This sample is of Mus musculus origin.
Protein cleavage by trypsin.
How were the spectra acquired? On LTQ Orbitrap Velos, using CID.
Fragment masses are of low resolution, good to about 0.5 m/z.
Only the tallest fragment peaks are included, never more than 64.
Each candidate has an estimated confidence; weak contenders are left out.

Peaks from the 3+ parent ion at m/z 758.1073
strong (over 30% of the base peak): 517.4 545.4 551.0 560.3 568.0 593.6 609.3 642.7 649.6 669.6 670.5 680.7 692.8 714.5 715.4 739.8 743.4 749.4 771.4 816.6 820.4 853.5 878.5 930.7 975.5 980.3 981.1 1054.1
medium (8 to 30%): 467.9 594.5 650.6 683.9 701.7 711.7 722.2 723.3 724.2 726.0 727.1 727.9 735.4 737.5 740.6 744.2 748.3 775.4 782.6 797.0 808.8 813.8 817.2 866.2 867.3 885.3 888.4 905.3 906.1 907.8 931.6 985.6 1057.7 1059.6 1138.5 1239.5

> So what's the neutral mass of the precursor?
The expression (m/z − 1.00728) × 3 evaluates to 2271.300 Da.

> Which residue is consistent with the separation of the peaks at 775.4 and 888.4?
The interval measures 113.0 and matches leucine or isoleucine (L/I), residue mass 113.1.

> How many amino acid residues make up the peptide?
A total of 15 residues.

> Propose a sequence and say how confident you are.
[TMT6plex]-K[TMT6plex]IFSVTYSLEELQTR
P(correct): 0.99
Alternatives: none

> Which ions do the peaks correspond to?
467.9 [b4(2+)]; 517.4 [y4]; 568.0 [b6(2+)]; 649.6 [b7(2+)]; 683.9 [b8-H2O(2+)]; 692.8 [b8(2+)]; 749.4 [b9(2+)]; 775.4 [y6]; 878.5 [b11(2+)]; 888.4 [y7]; 975.5 [y8]; 1138.5 [y9]; 1239.5 [y10]